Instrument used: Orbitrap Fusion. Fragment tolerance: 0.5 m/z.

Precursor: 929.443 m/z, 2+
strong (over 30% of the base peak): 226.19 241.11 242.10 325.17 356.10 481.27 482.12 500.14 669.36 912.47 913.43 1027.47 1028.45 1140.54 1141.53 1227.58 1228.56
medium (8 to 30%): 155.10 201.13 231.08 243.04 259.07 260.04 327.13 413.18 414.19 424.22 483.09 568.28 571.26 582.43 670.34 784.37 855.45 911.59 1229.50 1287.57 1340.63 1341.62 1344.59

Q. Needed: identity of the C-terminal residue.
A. Lysine (K).

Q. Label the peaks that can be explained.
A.
ion	m/z
y1	155.10
y2	226.19
y3	325.17
y4	424.22
y5	481.27
y6	582.43
y7	669.36
y8	784.37
y9	855.45
y10	912.47
y11	1027.47
y12	1140.54
y12++	571.26
y13	1227.58
y14	1340.63
b2	259.07
b2-H2O	241.11
b3-H2O	356.10
b4-H2O	413.18
b5-H2O	500.14
a2	231.08
y7 iso1	670.34
y10 iso1	913.43
y11 iso1	1028.45
y12 iso1	1141.53
y13 iso1	1228.56
y14 iso1	1341.62

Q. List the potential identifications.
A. EEDGSLSLDGADSTGVVAK(+8.01)
Estimated confidence: 0.99
Next best: none in contention

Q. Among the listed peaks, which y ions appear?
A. y1, y2, y3, y4, y5, y6, y7, y8, y9, y10, y11, y12, y13 and y14.

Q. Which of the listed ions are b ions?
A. b2.

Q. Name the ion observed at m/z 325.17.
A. You are looking at y3 at m/z 325.17, which corresponds to the last 3 residues (VAK), charge 1+.

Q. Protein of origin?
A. Transcription intermediary factor 1-beta (TRIM28, Q13263), residues 677 to 695.